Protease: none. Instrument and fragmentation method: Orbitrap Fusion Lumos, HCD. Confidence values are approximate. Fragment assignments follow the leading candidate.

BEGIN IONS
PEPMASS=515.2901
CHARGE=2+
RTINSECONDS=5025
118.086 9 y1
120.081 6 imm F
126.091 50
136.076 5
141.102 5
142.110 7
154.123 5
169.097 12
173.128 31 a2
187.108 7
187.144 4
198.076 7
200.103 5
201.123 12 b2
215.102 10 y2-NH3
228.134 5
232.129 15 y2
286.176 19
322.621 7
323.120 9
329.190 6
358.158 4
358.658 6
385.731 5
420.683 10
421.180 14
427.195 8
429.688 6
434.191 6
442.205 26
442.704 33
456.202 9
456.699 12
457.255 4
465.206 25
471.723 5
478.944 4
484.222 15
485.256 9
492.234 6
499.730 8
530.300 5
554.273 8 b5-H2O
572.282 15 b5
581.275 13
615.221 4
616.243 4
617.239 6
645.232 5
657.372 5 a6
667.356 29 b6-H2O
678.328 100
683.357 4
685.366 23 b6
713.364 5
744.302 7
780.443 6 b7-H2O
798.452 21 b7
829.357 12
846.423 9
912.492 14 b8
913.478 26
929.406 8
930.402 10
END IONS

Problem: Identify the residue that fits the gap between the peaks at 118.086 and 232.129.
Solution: Gap of 114.043 observed, consistent with residue mass 114.043 for asparagine (N).

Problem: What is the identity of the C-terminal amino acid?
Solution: V = valine.

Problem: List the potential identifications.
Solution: SLFHSILNV
Assignment confidence: near certain, 99%